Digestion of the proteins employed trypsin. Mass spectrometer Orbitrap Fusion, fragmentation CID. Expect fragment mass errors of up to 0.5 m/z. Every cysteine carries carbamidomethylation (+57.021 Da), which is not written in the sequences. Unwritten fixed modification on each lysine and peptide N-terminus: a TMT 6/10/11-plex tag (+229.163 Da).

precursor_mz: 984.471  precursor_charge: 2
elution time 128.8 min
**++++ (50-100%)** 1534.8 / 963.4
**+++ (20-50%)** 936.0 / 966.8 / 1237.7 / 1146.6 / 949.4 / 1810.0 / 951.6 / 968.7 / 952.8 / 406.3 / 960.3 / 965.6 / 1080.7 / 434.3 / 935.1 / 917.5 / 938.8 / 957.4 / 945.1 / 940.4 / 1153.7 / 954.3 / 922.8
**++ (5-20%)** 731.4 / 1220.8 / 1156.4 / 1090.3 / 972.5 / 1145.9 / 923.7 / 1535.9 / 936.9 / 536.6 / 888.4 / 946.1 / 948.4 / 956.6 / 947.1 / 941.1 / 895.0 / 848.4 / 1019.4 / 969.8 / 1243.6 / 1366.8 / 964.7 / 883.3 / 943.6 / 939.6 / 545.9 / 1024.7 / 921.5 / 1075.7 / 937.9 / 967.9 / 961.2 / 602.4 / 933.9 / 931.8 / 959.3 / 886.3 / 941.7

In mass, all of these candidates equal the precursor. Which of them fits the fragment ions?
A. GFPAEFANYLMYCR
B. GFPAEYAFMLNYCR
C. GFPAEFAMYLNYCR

GFPAEFAMYLNYCR (C).

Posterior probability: 99%
Peak assignments:
mz,ion
1534.8,y12
1237.7,y9
949.4,b7
1080.7,b8
434.3,b2
731.4,b5
1535.9,y12 iso1
1366.8,y10
545.9,y8^2
602.4,b4